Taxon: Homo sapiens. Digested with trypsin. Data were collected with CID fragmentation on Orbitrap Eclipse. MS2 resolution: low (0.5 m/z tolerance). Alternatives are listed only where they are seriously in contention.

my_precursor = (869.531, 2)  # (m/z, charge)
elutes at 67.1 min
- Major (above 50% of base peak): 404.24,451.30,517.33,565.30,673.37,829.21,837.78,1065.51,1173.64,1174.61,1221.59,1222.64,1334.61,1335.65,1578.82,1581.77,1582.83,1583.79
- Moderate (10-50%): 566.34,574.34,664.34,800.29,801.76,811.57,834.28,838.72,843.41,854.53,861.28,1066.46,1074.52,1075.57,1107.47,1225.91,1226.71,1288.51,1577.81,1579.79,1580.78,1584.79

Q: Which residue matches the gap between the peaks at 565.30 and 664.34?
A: It works out to 99.04, which fits valine (V) (residue mass 99.07).

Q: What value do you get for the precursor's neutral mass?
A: 1737.047 Da, which is the difference m/z − 1.00728 multiplied by 2.

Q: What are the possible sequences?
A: (tmtpro)-VIGVC(cam)QLVNK(tmtpro)
Match confidence: 0.99
Runners-up: none

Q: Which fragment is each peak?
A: y1 = 451.30 | y2 = 565.30 | y3 = 664.34 | y6 = 1065.51 | y8 = 1221.59 | y9 = 1334.61 | b1 = 404.24 | b2 = 517.33 | b3 = 574.34 | b4 = 673.37 | b7 = 1074.52 | b8 = 1173.64 | y6 iso1 = 1066.46

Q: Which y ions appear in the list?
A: y1, y2, y3, y6, y8 and y9.